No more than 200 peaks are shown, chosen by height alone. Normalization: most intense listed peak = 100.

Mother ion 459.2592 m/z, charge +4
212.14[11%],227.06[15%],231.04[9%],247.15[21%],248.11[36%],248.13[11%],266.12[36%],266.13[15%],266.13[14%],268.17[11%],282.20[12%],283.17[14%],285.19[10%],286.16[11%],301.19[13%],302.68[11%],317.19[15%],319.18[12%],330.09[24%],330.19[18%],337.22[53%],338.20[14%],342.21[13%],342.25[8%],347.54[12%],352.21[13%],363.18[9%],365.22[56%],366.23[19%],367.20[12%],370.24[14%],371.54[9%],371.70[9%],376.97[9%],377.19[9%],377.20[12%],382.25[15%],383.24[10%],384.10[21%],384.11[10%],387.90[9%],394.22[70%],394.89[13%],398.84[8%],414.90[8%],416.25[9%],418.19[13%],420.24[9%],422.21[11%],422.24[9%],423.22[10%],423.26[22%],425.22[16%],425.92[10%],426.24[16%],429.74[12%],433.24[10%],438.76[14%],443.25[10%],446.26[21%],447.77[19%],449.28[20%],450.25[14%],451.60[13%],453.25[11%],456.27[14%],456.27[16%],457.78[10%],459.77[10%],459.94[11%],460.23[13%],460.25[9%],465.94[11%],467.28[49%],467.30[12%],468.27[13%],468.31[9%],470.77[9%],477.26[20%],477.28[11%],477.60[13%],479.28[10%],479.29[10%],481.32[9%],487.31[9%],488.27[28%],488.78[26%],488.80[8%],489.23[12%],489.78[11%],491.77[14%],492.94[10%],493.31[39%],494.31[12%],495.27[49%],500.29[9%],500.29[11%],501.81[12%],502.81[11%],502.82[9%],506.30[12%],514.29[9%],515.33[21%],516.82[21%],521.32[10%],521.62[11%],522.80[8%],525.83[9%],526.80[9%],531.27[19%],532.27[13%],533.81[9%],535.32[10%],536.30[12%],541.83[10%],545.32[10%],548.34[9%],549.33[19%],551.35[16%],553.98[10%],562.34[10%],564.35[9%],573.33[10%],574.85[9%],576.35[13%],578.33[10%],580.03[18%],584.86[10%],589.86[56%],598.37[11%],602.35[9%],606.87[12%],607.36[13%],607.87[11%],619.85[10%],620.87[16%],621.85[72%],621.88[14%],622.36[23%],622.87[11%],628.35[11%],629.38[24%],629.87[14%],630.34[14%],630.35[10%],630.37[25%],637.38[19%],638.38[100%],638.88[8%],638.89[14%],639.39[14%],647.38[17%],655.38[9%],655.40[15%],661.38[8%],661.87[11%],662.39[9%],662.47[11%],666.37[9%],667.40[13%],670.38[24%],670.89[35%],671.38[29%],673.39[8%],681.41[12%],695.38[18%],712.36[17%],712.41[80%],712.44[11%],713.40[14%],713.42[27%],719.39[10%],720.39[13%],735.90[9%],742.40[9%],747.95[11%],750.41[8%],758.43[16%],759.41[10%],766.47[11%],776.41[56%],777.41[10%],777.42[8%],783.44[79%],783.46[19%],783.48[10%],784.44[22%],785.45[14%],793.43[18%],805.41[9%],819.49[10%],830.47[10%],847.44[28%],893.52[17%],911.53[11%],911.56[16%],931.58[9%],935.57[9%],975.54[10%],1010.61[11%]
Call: TKAGHPPAVKAGGM(+15.99)RIVQ (prob. 0.90)
Modifications: oxidation on M14 | Precursor error: +1.8 ppm | Share of listed intensity explained: 29% | Bond coverage: 11 of 17 | Stretches of unproven order: K2-A3, A8-V9, G13-M14, R15-Q18
Peak assignments:
638.38 → y13-CH4SO++
712.41 → y7-CH4SO
783.44 → y8-CH4SO
621.85 → y12++
776.41 → y7
589.86 → y12-CH4SO++
495.27 → b5
670.89 → y13++ isotope
671.38 → y13++ 2nd isotope
847.44 → y8
488.27 → y9++
713.42 → y7-CH4SO isotope
488.78 → y9++ isotope
670.38 → y13++
622.36 → y12++ isotope
784.44 → y8-CH4SO isotope
515.33 → y4
456.27 → y9-CH4SO++
283.17 → b3-H2O
785.45 → y8-CH4SO 2nd isotope
301.19 → b3
212.14 → b2-H2O
598.37 → y5-CH4SO
661.87 → y13-NH3++
622.87 → y12++ 2nd isotope
1010.61 → y10-CH4SO
578.33 → y17+++
492.94 → y14+++
975.54 → y9
573.33 → y11++
719.39 → y6
742.40 → b8-H2O
414.90 → y12+++
638.88 → y13-CH4SO++ isotope
777.42 → y7 isotope

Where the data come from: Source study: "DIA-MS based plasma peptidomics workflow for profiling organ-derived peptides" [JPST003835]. Sample organism: Mus musculus. The sample: material: pancreas; extract: endogenous peptide extract. The samples were not digested with a protease. For these measurements the instrument was timsTOF HT.